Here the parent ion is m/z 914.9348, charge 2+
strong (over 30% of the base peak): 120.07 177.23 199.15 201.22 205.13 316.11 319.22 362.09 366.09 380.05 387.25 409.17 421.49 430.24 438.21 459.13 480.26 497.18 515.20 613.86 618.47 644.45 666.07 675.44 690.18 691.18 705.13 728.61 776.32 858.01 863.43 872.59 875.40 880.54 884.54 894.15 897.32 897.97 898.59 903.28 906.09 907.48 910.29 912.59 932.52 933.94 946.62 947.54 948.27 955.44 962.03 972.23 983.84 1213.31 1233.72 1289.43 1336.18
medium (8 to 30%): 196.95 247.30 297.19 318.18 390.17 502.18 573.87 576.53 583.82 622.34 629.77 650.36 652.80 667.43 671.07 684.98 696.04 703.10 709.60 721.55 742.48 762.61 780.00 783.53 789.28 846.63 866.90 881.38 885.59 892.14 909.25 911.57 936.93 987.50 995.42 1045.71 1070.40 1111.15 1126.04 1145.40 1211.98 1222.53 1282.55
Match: GFLSYDTVANANWASGR [secure]
Modifications: none
Elemental formula: C81H117N23O26
Theoretical neutral mass: 1827.8540 Da
Precursor mass error: +0.6 ppm
Share of listed intensity explained: 18%
Precursor neutral mass: 1827.855 Da
Residues whose order the peaks leave open: G1-F2, S4-D6, N10-A11, S15-R17
Peak identities: [(946.62, "y(9)+"), (906.09, "prec-H2O++"), (177.23, "a(2)+"), (875.40, "y(8)+"), (319.22, "y(3)+"), (205.13, "b(2)+"), (438.21, "y(8)++"), (387.25, "b(4)-H2O+"), (690.18, "y(6)+"), (120.07, "Imm-F"), (573.87, "y(11)++"), (318.18, "b(3)+"), (390.17, "y(4)+"), (1045.71, "y(10)+"), (576.53, "y(5)+")]

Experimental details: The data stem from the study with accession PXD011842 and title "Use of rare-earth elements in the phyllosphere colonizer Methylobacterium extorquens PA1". The sample analysed here came from Methylorubrum extorquens PA1. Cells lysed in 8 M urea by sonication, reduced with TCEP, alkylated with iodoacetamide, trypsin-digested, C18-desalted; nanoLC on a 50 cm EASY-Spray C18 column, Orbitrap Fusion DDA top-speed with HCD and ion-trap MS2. Sample details: strain: PA1; material: bacterial cells; setting: in planta (Arabidopsis thaliana phyllosphere). The peptides come from proteins digested with trypsin. The spectra come from Orbitrap Fusion, and fragmentation was by HCD. MS2 resolution: low (0.5 m/z tolerance).